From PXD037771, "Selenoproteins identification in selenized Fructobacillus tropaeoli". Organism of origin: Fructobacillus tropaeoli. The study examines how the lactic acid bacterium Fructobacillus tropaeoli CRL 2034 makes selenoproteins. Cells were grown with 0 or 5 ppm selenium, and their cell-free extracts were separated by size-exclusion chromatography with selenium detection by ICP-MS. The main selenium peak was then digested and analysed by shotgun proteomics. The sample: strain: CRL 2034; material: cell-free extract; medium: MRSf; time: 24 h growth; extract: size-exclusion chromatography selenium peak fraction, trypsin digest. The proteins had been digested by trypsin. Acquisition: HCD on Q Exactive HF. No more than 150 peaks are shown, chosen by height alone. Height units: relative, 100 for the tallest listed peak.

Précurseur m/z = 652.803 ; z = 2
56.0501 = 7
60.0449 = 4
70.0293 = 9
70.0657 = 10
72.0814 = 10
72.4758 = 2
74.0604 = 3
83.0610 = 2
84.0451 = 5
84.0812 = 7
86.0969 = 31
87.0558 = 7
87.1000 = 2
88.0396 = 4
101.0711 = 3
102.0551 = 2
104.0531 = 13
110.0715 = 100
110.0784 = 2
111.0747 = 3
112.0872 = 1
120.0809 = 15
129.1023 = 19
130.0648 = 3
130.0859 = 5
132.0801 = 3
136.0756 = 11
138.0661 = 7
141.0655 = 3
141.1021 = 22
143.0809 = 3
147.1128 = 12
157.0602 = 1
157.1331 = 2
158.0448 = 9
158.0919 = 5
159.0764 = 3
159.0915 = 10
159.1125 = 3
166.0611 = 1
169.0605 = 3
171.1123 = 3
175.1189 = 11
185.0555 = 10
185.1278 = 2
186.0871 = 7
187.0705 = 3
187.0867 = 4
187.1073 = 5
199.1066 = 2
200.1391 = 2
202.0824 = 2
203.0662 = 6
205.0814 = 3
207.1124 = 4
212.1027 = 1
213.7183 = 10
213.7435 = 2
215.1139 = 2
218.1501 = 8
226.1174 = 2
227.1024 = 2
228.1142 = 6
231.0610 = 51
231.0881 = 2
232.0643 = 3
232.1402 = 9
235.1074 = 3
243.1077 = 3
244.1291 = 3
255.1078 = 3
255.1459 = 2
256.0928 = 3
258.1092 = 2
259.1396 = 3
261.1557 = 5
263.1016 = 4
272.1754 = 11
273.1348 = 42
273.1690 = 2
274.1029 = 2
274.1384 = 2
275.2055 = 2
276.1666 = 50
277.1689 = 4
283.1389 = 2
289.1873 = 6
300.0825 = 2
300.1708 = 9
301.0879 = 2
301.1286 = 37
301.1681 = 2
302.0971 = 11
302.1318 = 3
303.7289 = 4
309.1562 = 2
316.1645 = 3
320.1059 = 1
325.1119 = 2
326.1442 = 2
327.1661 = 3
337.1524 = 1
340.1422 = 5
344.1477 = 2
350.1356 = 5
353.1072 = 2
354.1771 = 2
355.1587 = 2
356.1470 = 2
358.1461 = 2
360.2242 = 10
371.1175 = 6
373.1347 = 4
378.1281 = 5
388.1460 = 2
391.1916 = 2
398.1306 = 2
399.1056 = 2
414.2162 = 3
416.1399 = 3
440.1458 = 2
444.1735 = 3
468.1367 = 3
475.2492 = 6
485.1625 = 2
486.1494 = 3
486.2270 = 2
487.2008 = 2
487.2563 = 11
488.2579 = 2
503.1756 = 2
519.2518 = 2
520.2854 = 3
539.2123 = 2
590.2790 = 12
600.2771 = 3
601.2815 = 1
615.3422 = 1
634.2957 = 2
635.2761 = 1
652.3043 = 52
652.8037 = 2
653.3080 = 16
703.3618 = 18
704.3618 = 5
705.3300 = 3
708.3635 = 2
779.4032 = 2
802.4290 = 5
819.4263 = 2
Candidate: HYGELWQDTR
Assignment confidence: fairly high
Chemical formula: C58H81N17O18
Calculated monoisotopic mass: 1303.5945 Da
Matched intensity: 36%
Bonds covered: 6 of 9
Residues whose order the peaks leave open: H1-Y2, G3-L5
Peak assignments: 74.0604 immonium T, 84.0451 immonium E-H2O, 86.0969 immonium L/I, 87.1000 immonium L/I M+1, 88.0396 immonium D, 101.0711 immonium Q, 102.0551 immonium E, 110.0715 immonium H, 111.0747 immonium H M+1, 112.0872 immonium R-NH3, 136.0756 immonium Y, 158.0919 y1-NH3, 159.0915 immonium W, 175.1189 y1, 259.1396 y2-NH3, 273.1348 a2, 274.1384 a2 M+1, 276.1666 y2, 277.1689 y2 M+1, 301.1286 b2, 302.1318 b2 M+1, 340.1422 b3-H2O, 350.1356 int(YGE), 391.1916 y3, 519.2518 y4, 600.2771 b5, 601.2815 b5 M+1, 652.8037 parent(2+), 705.3300 y5